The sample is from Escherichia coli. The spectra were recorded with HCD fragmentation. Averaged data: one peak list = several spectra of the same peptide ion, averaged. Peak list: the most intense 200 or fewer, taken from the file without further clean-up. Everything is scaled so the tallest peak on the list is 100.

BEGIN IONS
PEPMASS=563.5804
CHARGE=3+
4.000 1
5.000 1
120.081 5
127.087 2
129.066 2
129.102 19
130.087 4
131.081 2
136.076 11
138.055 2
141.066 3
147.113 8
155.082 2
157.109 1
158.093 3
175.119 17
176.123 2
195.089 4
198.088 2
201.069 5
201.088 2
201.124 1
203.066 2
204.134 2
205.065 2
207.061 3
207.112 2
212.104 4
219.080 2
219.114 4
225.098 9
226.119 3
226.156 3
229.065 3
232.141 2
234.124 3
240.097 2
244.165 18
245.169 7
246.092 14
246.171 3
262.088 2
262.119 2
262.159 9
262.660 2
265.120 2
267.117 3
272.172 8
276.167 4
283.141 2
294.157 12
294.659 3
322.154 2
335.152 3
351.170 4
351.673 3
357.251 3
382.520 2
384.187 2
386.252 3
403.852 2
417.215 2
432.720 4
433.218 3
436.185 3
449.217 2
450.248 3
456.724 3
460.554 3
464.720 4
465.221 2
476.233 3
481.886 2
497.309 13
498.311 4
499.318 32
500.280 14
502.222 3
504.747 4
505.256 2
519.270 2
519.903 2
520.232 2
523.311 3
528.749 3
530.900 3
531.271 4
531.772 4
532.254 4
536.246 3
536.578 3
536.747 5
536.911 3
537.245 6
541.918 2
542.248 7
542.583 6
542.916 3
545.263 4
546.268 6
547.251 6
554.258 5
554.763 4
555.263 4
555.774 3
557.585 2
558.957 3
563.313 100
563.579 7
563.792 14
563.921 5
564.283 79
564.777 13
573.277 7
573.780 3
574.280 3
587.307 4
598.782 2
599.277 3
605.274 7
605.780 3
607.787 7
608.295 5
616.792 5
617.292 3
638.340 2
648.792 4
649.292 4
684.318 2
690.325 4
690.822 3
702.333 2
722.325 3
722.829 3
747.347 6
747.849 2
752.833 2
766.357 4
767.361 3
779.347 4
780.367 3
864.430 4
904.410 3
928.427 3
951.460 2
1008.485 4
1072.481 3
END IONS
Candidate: MNFSHGSPEDHKM(ox)R - 0.99
Modified residues: oxidation on M13
Matched intensity: 30%
Protein match: Pyruvate kinase II (pykA, P21599)
Protein positions: 37-50
Organism: Escherichia coli
Order taken from the database: G6-S7, P8-E9
Marked peaks: 175.119 -> y1 | 246.092 -> b2 | 294.157 -> y4^2 | 262.159 -> y4-CH4SO^2 | 542.248 -> p-CH4SO^3 | 605.274 -> y10^2 | 573.277 -> y10-CH4SO^2 | 563.579 -> p^3 | 747.347 -> y13-CH4SO^2 | 537.245 -> y9^2 isotope | 542.583 -> p-CH4SO^3 isotope | 563.921 -> p^3 isotope | 120.081 -> immonium F | 616.792 -> y11-CH4SO^2 | 536.747 -> y9^2 | 464.720 -> y7^2 | 649.292 -> y11^2 isotope | 864.430 -> y7-CH4SO | 432.720 -> y7-CH4SO^2 | 648.792 -> y11^2 | 1008.485 -> y9-CH4SO | 504.747 -> y9-CH4SO^2 | 587.307 -> y4 | 690.325 -> y12-CH4SO^2 | 779.347 -> y13^2 | 294.659 -> y4^2 isotope | 573.780 -> y10-CH4SO^2 isotope | 386.252 -> y3-CH4SO | 229.065 -> b2-NH3 | 158.093 -> y1-NH3 | 523.311 -> y4-CH4SO | 722.325 -> y12^2 | 690.822 -> y12-CH4SO^2 isotope | 433.218 -> y7-CH4SO^2 isotope | 450.248 -> y3 | 574.280 -> y10-CH4SO^2 2nd isotope | 605.780 -> y10^2 isotope | 928.427 -> y7 | 617.292 -> y11-CH4SO^2 isotope | 542.916 -> p-CH4SO^3 2nd isotope | 1072.481 -> y9 | 722.829 -> y12^2 isotope | 322.154 -> y2 | 465.221 -> y7^2 isotope | 702.333 -> y5 | 520.232 -> y13^3 isotope | 747.849 -> y13-CH4SO^2 isotope | 262.660 -> y4-CH4SO^2 isotope | 481.886 -> y12^3 | 505.256 -> y9-CH4SO^2 isotope | 176.123 -> y1 isotope | 557.585 -> p-H2O^3 | 951.460 -> y8-CH4SO | 519.903 -> y13^3 | 638.340 -> y5-CH4SO | 157.109 -> y1-H2O